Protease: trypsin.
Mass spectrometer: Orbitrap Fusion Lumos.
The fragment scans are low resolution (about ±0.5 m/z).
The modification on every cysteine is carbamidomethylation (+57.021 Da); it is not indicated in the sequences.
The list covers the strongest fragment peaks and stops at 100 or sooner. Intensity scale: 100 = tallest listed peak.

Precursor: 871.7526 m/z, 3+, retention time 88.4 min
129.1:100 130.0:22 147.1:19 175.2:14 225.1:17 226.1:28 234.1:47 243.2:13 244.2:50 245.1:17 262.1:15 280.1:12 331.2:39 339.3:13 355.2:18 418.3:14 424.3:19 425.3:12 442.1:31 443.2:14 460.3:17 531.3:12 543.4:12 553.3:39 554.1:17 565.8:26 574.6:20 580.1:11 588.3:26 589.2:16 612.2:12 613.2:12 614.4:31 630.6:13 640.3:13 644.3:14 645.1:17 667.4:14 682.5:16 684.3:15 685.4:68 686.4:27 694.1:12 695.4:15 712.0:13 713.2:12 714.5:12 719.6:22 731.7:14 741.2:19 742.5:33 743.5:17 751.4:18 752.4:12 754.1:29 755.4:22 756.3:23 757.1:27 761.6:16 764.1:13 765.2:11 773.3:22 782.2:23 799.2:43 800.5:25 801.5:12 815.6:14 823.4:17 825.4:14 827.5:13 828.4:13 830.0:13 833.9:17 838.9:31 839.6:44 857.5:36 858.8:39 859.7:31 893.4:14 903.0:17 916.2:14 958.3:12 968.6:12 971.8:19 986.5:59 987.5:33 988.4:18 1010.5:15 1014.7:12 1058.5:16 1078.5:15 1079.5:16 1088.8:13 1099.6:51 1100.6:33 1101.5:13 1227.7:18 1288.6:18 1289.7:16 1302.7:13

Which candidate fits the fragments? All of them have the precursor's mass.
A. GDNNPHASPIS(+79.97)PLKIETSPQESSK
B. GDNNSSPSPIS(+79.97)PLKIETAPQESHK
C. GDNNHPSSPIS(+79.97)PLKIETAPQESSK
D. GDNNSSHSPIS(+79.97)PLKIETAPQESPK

Option: D; peptide: GDNNSSHSPIS(+79.97)PLKIETAPQESPK. Matched fragment ions of the b and y series: 4 for A, 3 for B, 5 for C and 17 for D.

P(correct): 0.98
Peaks accounted for:
y1 147.1
y2 244.2
y3 331.2
y4 460.3
y5 588.3
y6 685.4
y7 756.3
y8 857.5
y9 986.5
y10 1099.6
y11 1227.7
y11(2+) 614.4
y13(2+) 719.6
b8 799.2
y1-H2O 129.1
y2-H2O 226.1
y6-H2O 667.4
y14-H3PO4(2+) 754.1
y19-H3PO4(2+) 1014.7
b11-H3PO4 1078.5
b13-H3PO4 1288.6
b13-H3PO4(2+) 645.1
b16-H3PO4(2+) 830.0
b18-H3PO4(2+) 916.2
a7 684.3
p-H3PO4(3+) 838.9
y6 isotope 686.4
y9 isotope 987.5
y10 isotope 1100.6
b13-H3PO4 isotope 1289.7